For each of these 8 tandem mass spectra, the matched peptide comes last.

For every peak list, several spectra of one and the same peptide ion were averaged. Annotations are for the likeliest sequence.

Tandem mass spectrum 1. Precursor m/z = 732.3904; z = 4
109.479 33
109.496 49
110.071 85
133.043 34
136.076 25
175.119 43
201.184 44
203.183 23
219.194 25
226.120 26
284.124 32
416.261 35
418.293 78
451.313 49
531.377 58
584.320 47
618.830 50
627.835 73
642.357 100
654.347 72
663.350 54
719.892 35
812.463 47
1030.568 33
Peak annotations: 175.12 [y1 +R], 416.26 [y4 +GAL], 642.36 [y6 +PE], 812.46 [y8 +GL], 418.29 [b1 +[iTRAQ8plex]-I], 531.38 [b2 +L], 1030.57 [b7], 584.32 [b8^2+ +H], 627.84 [b9^2+ +S], 663.35 [b10^2+ +A], 719.89 [b11^2+ +I], 618.83 [b9-H2O^2+], 654.35 [b10-H2O^2+], 284.12 [PAD internal], 110.07 [imm. H], 133.04 [imm. C(cam)]
First choice: [iTRAQ8plex]-ILPADSEHSAIFQC[Carbamidomethyl]IQGLPEGALR
Confidence: 90%

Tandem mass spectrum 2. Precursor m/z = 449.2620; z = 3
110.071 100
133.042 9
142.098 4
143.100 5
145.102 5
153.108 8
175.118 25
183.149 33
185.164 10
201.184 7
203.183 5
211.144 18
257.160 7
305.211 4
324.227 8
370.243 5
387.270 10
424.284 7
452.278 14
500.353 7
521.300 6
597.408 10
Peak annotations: 175.12 [y1 +R], 387.27 [y3 +LV], 500.35 [y4 +I], 597.41 [y5 +P], 452.28 [b1 +[iTRAQ8plex]-F], 257.16 [y2-NH3], 370.24 [y3-NH3], 424.28 [a1], 183.15 [PI-CO internal], 211.14 [PI internal], 324.23 [PIL internal], 110.07 [imm. H], 133.04 [imm. C(cam)], 305.21 [intact tag]
First choice: [iTRAQ8plex]-FC[Carbamidomethyl]HPILVR
Confidence: 99%

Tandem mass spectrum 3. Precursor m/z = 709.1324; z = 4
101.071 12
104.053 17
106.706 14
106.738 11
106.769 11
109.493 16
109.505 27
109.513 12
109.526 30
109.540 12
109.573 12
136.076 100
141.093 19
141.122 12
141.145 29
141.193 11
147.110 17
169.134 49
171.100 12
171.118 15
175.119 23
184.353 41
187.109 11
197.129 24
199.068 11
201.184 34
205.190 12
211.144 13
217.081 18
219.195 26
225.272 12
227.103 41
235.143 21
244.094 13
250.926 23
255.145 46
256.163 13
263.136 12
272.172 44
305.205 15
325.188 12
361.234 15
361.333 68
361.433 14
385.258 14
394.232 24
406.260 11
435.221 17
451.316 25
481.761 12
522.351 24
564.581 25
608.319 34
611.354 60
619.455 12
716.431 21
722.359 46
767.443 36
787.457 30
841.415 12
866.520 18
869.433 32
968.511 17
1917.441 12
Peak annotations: 451.32 [y1 +K[iTRAQ8plex]], 522.35 [y2 +A], 406.26 [b1 +[iTRAQ8plex]-T], 608.32 [b3 +SD], 722.36 [b4 +N], 869.43 [b5 +F], 968.51 [b6 +V], 256.16 [VGV internal], 136.08 [imm. Y]
First choice: [iTRAQ8plex]-TSDNFVYVASEVGVVPVDEAK[iTRAQ8plex]
Confidence: 90%

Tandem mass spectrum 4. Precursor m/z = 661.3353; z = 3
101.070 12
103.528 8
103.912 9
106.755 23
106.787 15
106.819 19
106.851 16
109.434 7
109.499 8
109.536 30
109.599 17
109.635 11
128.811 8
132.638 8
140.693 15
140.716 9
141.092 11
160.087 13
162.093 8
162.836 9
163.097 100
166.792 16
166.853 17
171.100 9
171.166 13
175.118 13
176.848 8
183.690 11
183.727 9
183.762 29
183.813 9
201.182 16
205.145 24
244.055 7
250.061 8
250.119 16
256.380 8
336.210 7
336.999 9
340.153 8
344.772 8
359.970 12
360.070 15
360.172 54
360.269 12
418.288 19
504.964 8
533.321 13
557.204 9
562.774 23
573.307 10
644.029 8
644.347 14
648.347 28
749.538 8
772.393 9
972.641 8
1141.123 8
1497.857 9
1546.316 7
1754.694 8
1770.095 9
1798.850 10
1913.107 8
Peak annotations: 175.12 [y1 +R], 573.31 [y5], 644.35 [y6 +A], 533.32 [b2 +[iTRAQ8plex]-ID], 648.35 [b3 +D], 101.07 [imm. Q]
First choice: [iTRAQ8plex]-IDDM[Oxidation]SSQLQAQAAQR
Confidence: 90%

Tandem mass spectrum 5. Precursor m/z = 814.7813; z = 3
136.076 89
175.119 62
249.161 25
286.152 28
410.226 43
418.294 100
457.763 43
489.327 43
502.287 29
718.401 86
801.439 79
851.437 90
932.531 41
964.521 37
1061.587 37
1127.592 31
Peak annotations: 175.12 [y1 +R], 851.44 [y7], 964.52 [y8 +I], 1127.59 [y9 +Y], 418.29 [b1 +[iTRAQ8plex]-I], 489.33 [b2 +A], 718.40 [b4 +ND], 932.53 [b6 +TI], 286.15 [y2-NH3], 801.44 [b5-H2O], 136.08 [imm. Y]
First choice: [iTRAQ8plex]-IANDTIAGLAAYIFTNSVQR
Confidence: 90%

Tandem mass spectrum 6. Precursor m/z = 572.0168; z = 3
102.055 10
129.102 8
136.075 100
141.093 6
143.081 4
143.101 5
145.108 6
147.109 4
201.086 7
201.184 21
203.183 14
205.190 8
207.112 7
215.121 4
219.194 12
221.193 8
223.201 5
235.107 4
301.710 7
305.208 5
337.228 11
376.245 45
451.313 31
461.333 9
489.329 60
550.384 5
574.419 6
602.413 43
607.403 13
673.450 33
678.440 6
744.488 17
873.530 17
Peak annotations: 451.31 [y1 +K[iTRAQ8plex]], 550.38 [y2 +V], 607.40 [y3 +G], 678.44 [y4 +A], 376.25 [b1 +[iTRAQ8plex]-A], 489.33 [b2 +L], 602.41 [b3 +I], 673.45 [b4 +A], 744.49 [b5 +A], 873.53 [b6 +E], 461.33 [a2], 574.42 [a3], 143.08 [AA internal], 201.09 [AE internal], 207.11 [YA-CO internal], 235.11 [YA internal], 102.06 [imm. E], 136.08 [imm. Y], 305.21 [intact tag]
First choice: [iTRAQ8plex]-ALIAAEYAGVK[iTRAQ8plex]
Confidence: 99%

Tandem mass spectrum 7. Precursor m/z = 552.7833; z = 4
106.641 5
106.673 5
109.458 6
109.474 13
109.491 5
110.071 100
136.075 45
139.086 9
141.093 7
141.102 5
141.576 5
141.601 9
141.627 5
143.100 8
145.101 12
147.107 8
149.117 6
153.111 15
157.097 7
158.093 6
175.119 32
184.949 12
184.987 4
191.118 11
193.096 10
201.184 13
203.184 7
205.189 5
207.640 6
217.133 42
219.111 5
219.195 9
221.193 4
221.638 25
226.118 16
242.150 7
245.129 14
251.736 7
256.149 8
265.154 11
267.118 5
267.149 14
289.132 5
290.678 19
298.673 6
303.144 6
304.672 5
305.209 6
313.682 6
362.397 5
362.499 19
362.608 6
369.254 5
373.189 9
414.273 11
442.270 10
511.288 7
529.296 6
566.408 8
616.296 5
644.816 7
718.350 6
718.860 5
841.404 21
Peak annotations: 175.12 [y1 +R], 616.30 [y4 +FYM], 841.40 [y6 +PQ], 644.82 [y10^2+], 718.35 [y11^2+ +F], 442.27 [b1 +[iTRAQ8plex]-H], 221.64 [b1^2+], 529.30 [b2 +S], 265.15 [b2^2+], 313.68 [b3^2+ +P], 158.09 [y1-NH3], 289.13 [y2-NH3], 511.29 [b2-H2O], 256.15 [b2-H2O^2+], 304.67 [b3-H2O^2+], 414.27 [a1], 191.12 [FA-CO internal], 217.13 [PF-CO internal], 219.11 [FA internal], 226.12 [PQ internal], 245.13 [PF internal], 373.19 [PQF internal], 110.07 [imm. H], 136.08 [imm. Y], 305.21 [intact tag], 718.86 [y11^2+ iso1]
First choice: [iTRAQ8plex]-HSPFFAGYRPQFYMR
Confidence: 99%

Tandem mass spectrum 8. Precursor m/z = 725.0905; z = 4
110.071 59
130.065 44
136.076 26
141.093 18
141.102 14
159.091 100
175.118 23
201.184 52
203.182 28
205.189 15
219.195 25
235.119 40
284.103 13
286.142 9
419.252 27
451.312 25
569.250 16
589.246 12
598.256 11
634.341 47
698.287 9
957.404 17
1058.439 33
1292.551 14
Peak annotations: 175.12 [y1 +R], 569.25 [y4 +AC[Carbamidomethyl]Y], 698.29 [y5 +E], 957.40 [y7 +QM], 1058.44 [y8 +T], 598.26 [y9^2+ +H], 1292.55 [y10 +P], 419.25 [b1 +[iTRAQ8plex]-N], 634.34 [b3 +TN], 589.25 [y9-H2O^2+], 235.12 [PH internal], 286.14 [DAV internal], 110.07 [imm. H], 136.08 [imm. Y], 159.09 [imm. W]
First choice: [iTRAQ8plex]-NTNWSDAVLWNPHTQMEAC[Carbamidomethyl]YR
Confidence: 90%

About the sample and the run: The sample was taken from Arabidopsis thaliana. Fragment ions were generated by HCD.